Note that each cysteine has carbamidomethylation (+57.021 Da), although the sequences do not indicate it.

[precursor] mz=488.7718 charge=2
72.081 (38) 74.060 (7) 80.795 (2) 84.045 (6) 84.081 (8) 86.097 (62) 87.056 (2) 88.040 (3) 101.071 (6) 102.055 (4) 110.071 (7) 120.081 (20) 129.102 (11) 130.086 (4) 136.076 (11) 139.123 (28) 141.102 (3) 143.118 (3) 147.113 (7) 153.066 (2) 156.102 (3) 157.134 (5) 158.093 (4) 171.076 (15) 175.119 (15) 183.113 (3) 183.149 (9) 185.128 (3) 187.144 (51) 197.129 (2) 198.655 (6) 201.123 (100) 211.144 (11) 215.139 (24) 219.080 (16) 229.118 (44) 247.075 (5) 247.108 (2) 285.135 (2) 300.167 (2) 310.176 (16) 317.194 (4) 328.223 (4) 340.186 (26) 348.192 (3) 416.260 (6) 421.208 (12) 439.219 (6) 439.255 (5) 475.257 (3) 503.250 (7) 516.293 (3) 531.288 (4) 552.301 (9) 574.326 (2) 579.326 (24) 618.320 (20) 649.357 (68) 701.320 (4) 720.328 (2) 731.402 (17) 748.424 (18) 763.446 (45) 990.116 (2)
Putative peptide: DIVPLEYK, probability 99%
Mods: none
Formula: C46H73N9O14
Precursor error: +1.4 ppm
Backbone bonds with an ion: 6 of 7
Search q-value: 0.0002
Measured neutral mass: 975.529 Da
Residues whose order the peaks leave open: D1-I2
Peak annotations: imm(V) at 72.081, imm(E-H2O) at 84.045, imm(K-NH3) at 84.081, imm(L/I) at 86.097, a1+ at 88.040, imm(E) at 102.055, y1-H2O+ at 129.102, y1-NH3+ at 130.086, imm(Y) at 136.076, y1+ at 147.113, int(PL-CO) at 183.149, int(VP) at 197.129, a2+ at 201.123, int(PL) at 211.144, b2+ at 229.118, y2+ at 310.176, int(PLE) at 340.186, y3-H2O+ at 421.208, y3+ at 439.219, int(VPLE) at 439.255, int(PLEY) at 503.250, y4+ at 552.301, y5+ at 649.357, y6-NH3+ at 731.402, y6+ at 748.424
Probable second peptide in the scan: TLLAYVAAR (2+, m/z 489.29): y1+ at 175.119, b2+ at 215.139, y3+ at 317.194, b3+ at 328.223, y4+ at 416.260, y5+ at 579.326, y7+ at 763.446

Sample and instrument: The sample material stems from Schistosoma mansoni. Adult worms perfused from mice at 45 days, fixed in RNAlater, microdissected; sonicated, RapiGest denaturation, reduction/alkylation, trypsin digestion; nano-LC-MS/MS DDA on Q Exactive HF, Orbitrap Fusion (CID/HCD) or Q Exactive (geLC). Sample details: material: esophageal fragment; time: adult, 45 days after mouse infection. The digesting enzyme was trypsin.